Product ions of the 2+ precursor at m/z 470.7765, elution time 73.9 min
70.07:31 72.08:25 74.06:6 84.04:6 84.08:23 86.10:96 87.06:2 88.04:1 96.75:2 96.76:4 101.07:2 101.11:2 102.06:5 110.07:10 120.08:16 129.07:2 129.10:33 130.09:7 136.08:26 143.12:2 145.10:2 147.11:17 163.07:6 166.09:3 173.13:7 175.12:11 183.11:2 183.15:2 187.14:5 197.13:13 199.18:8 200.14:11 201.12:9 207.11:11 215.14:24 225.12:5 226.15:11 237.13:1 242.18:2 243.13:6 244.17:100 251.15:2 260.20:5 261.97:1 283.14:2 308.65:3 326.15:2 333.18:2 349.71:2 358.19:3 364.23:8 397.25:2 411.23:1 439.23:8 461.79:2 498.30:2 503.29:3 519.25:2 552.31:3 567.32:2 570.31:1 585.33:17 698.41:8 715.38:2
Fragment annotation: 147.11 y1 +K; 260.20 y2 +I; 397.25 y3 +H; 498.30 y4 +T; 585.33 y5 +S; 698.41 y6 +L; 349.71 y6^2; 243.13 b2 +EL; 129.10 y1-H2O; 130.09 y1-NH3; 242.18 y2-H2O; 567.32 y5-H2O; 225.12 b2-H2O; 102.06 a1; 215.14 a2; 326.15 internal STH; 439.23 internal LSTH; 74.06 immonium T; 84.04 immonium E-H2O; 84.08 immonium K-NH3; 86.10 immonium L/I; 101.11 immonium K; 110.07 immonium H
Candidate peptides:
1) ELLSTHIK - 0.99
Mods: none; Theoretical neutral mass: 939.5389 Da; Intensity explained: 45%; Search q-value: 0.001

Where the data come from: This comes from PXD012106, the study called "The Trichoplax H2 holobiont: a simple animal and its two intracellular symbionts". The sample was taken from Trichoplax sp. H2. Recorded for this sample: material: whole animals. Digested with trypsin. Instrument and fragmentation method: Q Exactive, HCD.